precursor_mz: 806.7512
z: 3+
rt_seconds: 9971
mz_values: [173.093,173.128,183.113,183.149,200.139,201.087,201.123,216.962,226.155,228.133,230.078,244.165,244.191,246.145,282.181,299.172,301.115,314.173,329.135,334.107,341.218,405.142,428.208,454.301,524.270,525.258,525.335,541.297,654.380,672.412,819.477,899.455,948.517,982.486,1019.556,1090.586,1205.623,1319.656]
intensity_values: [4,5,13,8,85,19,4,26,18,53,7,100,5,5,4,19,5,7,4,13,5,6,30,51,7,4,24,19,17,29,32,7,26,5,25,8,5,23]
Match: NIAEILNMTVNDAAEFFAPIPK, 0.99
Modified residues: none
Mass error: +0.7 ppm
Matched intensity: 90%
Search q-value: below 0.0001
From protein: UvrABC system protein A (uvrA, P72481)
Protein's organism: Streptococcus mutans
Peak labels: internal-AE-CO = 173.093, internal-TV-CO = 173.128, internal-TV-H2O = 183.113, a2+ = 200.139, internal-AE = 201.087, internal-TV = 201.123, y2-H2O+ = 226.155, b2+ = 228.133, internal-ND = 230.078, y2+ = 244.165, internal-API = 282.181, b3+ = 299.172, internal-NDA = 301.115, internal-IAE = 314.173, internal-ILN = 341.218, b4+ = 428.208, y4+ = 454.301, b5-NH3+ = 524.270, y5+ = 525.335, b5+ = 541.297, b6+ = 654.380, y6+ = 672.412, y7+ = 819.477, b8+ = 899.455, y8+ = 948.517, b9-H2O+ = 982.486, y9+ = 1019.556, y10+ = 1090.586, y11+ = 1205.623, y12+ = 1319.656

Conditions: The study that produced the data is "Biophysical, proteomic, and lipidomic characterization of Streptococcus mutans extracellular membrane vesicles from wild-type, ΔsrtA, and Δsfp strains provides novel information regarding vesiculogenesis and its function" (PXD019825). Sample origin: Streptococcus mutans serotype C. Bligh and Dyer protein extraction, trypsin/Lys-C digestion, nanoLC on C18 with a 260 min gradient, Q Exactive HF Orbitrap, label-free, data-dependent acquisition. The sample: material: cytoplasmic membrane; medium: Terleckyj defined medium; genotype: srtA deletion. The digestion used trypsin. Acquisition was done on Q Exactive HF.